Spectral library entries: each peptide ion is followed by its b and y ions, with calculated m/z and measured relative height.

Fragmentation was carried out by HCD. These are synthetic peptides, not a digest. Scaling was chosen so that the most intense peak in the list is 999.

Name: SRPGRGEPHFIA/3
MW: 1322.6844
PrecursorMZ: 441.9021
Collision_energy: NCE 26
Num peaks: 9
203.14 60 y2
244.14 13 y4++
244.14 13 b2
370.69 43 b7++
419.22 14 b8++
487.75 999 b9++
540.78 8 y10++
561.28 526 b10++
617.83 18 b11++

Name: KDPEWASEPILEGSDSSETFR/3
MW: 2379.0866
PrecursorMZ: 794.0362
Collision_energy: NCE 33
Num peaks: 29
175.12 529 y1
244.13 148 b2
322.19 107 y2
341.18 36 b3
423.24 198 y3
470.22 65 b4
472.21 37 b8++
520.74 149 b9++
552.28 133 y4
577.28 32 b10++
614.28 99 y11++
633.82 28 b11++
639.31 254 y5
656.30 147 b5
698.34 22 b12++
719.35 70 y13++
726.34 544 y6
727.34 369 b6
814.37 102 b7
841.37 283 y7
928.40 245 y8
943.42 651 b8
985.42 999 y9
1040.47 58 b9
1114.46 503 y10
1153.55 314 b10
1227.55 263 y11
1266.64 51 b11
1437.69 23 y13

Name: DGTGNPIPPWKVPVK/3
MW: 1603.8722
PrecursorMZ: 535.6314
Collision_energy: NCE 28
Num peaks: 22
147.11 69 y1
173.06 41 b2
246.18 72 y2
274.10 57 b3
331.12 8 b4
343.23 41 y3
378.74 6 y6++
427.27 51 y7++
442.30 14 y4
445.17 65 b5
475.79 999 y8++
532.34 16 y9++
542.22 42 b6
570.40 15 y5
580.86 194 y10++
637.88 44 y11++
655.30 22 b7
666.40 119 y12++
716.92 46 y13++
756.48 26 y6
853.53 108 y7
950.58 566 y8

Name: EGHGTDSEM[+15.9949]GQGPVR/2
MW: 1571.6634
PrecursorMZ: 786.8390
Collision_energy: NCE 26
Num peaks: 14
175.12 115 y1
324.13 403 b3
381.15 106 b4
428.26 154 y4
597.23 114 b6
613.34 100 y6
693.81 999 y13++
722.32 195 y14++
760.38 131 y7
976.45 205 y9
1091.48 132 y10
1145.42 78 b11
1192.53 92 y11
1249.55 357 y12

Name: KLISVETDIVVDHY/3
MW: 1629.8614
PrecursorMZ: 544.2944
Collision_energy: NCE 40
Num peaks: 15
182.08 788 y1
242.19 114 b2
319.14 999 y2
355.27 266 b3
434.17 431 y3
442.30 120 b4
533.24 519 y4
541.37 318 b5
632.30 459 y5
670.41 161 b6
745.39 101 y6
771.46 41 b7
860.41 37 y7
886.49 332 b8
999.57 50 b9

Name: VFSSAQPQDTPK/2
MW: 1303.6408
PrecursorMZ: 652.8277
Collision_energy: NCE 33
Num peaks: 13
147.11 193 y1
244.17 242 y2
247.14 408 b2
334.18 155 b3
345.21 94 y3
460.24 86 y4
620.30 85 b6
685.35 999 y6
813.41 171 y7
884.45 157 y8
971.48 232 y9
1058.51 693 y10
1205.58 65 y11

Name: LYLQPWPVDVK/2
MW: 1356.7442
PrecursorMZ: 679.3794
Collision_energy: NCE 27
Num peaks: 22
147.11 18 y1
246.18 65 y2
277.15 519 b2
361.21 25 y3
390.24 170 b3
420.73 93 y7++
460.28 5 y4
484.76 16 y8++
518.30 84 b4
541.31 9 y9++
557.33 228 y5
615.35 7 b5
622.84 6 y10++
743.41 44 y6
801.43 13 b6
840.46 999 y7
968.52 44 y8
997.55 3 b8
1081.60 137 y9
1112.58 8 b9
1211.65 3 b10
1244.67 11 y10

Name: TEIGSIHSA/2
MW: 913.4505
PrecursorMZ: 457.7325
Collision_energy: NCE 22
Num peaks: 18
177.09 19 y2
231.10 999 b2
286.15 3 y6++
314.15 55 y3
342.69 99 y7++
344.18 116 b3
369.69 10 b7++
401.20 16 b4
407.21 19 y8++
413.21 13 b8++
427.23 27 y4
488.24 6 b5
514.26 50 y5
571.28 511 y6
601.32 2 b6
684.37 839 y7
738.38 12 b7
813.41 24 y8

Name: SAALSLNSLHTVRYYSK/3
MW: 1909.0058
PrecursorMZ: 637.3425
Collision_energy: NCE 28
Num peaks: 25
147.11 29 y1
159.08 330 b2
199.11 6 y3++
230.11 442 b3
234.14 30 y2
343.20 65 b4
397.21 9 y3
430.23 27 b5
458.75 10 y7++
527.28 36 y8++
560.27 15 y4
583.82 14 y9++
627.34 42 y10++
684.36 188 y11++
716.37 23 y5
740.90 244 y12++
784.41 999 y13++
815.44 17 y6
840.96 403 y14++
857.47 15 b9
876.48 529 y15++
911.99 21 y16++
916.49 27 y7
1053.55 35 y8
1253.66 7 y10

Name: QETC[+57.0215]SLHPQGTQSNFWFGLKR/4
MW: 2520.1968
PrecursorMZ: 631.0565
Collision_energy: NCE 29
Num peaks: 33
175.12 195 y1
237.16 29 y4++
258.11 143 b2
303.21 38 y2
310.70 129 y5++
359.16 54 b3
403.74 183 y6++
416.30 34 y3
473.32 543 y4
477.27 130 y7++
534.29 54 y8++
555.95 273 y14+++
577.81 67 y9++
601.64 145 y15+++
620.27 47 b11++
620.39 999 y5
639.34 90 y16+++
641.84 34 y10++
668.35 532 y17+++
692.36 37 y11++
719.30 123 b6
720.87 106 y12++
721.69 313 y18+++
755.37 411 y19+++
798.39 34 y20+++
806.47 484 y6
833.43 541 y14++
858.38 30 b15++
901.96 46 y15++
953.54 157 y7
1002.02 38 y17++
1067.58 61 y8
1154.61 65 y9

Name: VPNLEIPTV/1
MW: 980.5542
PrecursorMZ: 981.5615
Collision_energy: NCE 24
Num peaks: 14
197.13 3 b2
219.13 1 y2
311.17 8 b3
316.19 42 y3
424.26 28 b4
429.27 39 y4
553.30 167 b5
558.31 3 y5
666.38 999 b6
671.40 5 y6
763.43 16 b7
785.44 4 y7
864.48 29 b8
882.49 11 y8

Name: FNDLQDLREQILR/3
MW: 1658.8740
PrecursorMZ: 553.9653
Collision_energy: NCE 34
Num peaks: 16
175.12 210 y1
262.12 222 b2
288.20 36 y2
377.15 208 b3
401.29 29 y3
407.75 73 y6++
464.29 999 y7++
490.23 10 b4
521.80 282 y8++
529.35 45 y4
585.83 575 y9++
642.38 527 y10++
658.39 43 y5
699.89 906 y11++
733.32 2 b6
756.91 701 y12++